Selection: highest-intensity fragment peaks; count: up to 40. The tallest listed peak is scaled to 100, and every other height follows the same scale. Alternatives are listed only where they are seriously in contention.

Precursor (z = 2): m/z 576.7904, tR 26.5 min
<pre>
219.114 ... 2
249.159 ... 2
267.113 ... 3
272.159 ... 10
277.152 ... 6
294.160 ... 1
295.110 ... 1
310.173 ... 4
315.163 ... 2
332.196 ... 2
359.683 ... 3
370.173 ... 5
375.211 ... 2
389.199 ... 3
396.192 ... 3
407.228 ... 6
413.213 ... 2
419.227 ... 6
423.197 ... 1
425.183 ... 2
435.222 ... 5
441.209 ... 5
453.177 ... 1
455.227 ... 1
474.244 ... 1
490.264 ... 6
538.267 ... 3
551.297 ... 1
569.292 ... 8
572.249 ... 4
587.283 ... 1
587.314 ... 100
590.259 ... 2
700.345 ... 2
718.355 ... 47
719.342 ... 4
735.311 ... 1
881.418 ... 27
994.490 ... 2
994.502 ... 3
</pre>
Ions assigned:
ion	m/z
y_3 +NAK	332.196
y_4 +S	419.227
y_5 +A	490.264
y_6 +P	587.314
y_6++	294.160
y_7 +M	718.355
y_7++	359.683
y_8 +Y	881.418
y_8++	441.209
y_9 +L	994.502
b_3 +SAL	272.159
b_4 +Y	435.222
y_3-NH3	315.163
y_7-H2O	700.345
a_4	407.228
int. LY-CO	249.159
int. LY	277.152
int. YM	295.110
int. PASN	370.173
Matches:
- SALYMPASNAK | 99%
Modified residues: none
Formula: C50H81N13O16S
Calculated monoisotopic mass: 1151.5645 Da
Error: +1.5 ppm
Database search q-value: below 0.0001
From protein: Citrate lyase beta chain/citryl-CoA lyase subunit (CCNA_03774, A0A0H3CCF9)
Protein positions: 12-22
Protein's organism: Caulobacter vibrioides
Measured neutral mass: 1151.566 Da
Order not shown by the fragments: S1-A2, N9-K11

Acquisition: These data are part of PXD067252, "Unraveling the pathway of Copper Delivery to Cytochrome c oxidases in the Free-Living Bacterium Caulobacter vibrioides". The sample is from Caulobacter vibrioides NA1000. Experimental condition: strain: NA1000; material: whole cells. The protease here was trypsin. Source instrument: timsTOF Pro.